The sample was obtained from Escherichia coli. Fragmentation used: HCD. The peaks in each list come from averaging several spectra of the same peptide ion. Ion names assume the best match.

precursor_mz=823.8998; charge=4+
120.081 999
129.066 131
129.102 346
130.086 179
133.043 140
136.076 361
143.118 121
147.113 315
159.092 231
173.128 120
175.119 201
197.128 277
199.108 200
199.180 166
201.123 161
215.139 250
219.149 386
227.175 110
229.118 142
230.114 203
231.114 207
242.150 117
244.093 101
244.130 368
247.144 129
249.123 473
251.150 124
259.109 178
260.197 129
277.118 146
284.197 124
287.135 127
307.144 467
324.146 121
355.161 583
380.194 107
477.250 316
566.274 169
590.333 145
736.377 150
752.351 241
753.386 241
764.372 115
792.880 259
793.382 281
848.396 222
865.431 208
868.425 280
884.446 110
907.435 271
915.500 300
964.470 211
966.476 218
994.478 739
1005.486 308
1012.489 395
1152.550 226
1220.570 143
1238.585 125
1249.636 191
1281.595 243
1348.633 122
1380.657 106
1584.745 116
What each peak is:
120.081,Imm-F
129.102,y1-H2O
130.086,y1-NH3
133.043,Imm-C(cam)
136.076,Imm-Y
147.113,y1
159.092,Imm-W
197.128,int. IT-H2O
201.123,int. VE-CO
215.139,int. IT
219.149,int. FV-CO
229.118,int. VE
230.114,int. TQ
242.150,int. QI
247.144,int. FV
249.123,a2
251.150,int. HL
259.109,b2-H2O
277.118,b2
284.197,int. LGL
287.135,int. TQG
307.144,y2
324.146,int. WH
355.161,int. PEQ
380.194,int. HLE
477.250,y4
566.274,int. WHLE
590.333,y5
736.377,y6-NH3
752.351,b6-H2O
764.372,y12(2+)
792.880,y13(2+)
793.382,y13(2+) 13C
848.396,y14-NH3(2+)
865.431,b7-H2O
868.425,y7
907.435,y15(2+)
994.478,b8-H2O
1005.486,y8
1012.489,b8
1152.550,y9
1220.570,b10-H2O
1238.585,b10
1281.595,y10
1348.633,b11-H2O
1380.657,y11
1584.745,y13
Leading candidate: EFGLWHLEPEQITQGFVEFHDYLGLC(cam)K (99%)
Share of listed intensity explained: 79% | Species: Escherichia coli | Residues whose order the peaks leave open: E1-F2, G3-E8, P9-E10, Q11-I12, T13-Q14, D21-Y22, G24-L25